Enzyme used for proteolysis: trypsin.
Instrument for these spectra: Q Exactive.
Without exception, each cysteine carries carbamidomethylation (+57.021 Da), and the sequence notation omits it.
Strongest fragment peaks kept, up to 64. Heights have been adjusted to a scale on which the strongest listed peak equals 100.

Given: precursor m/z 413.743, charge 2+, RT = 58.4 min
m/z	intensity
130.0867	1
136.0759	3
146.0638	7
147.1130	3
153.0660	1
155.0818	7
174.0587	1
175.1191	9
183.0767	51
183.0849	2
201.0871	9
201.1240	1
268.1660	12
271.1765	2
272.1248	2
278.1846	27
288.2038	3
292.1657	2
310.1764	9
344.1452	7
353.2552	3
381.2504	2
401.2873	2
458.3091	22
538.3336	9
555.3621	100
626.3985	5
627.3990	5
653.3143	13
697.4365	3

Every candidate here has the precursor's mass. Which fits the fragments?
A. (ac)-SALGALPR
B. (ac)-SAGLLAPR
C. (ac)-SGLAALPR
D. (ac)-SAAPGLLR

D, that is, (ac)-SAAPGLLR. Per candidate, the matched b and y ions number 4 for A, 4 for B, 2 for C and 10 for D.

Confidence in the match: 0.99
Fragment ions: 555.36 y5, 183.08 b2-H2O, 278.18 y5 2+, 458.31 y4, 268.17 int(PGL), 538.33 y5-NH3, 175.12 y1, 201.09 b2, 155.08 int(PG), 626.40 y6, 697.44 y7, 288.20 y2, 272.12 b3, 271.18 y2-NH3, 381.25 int(PGLL), 401.29 y3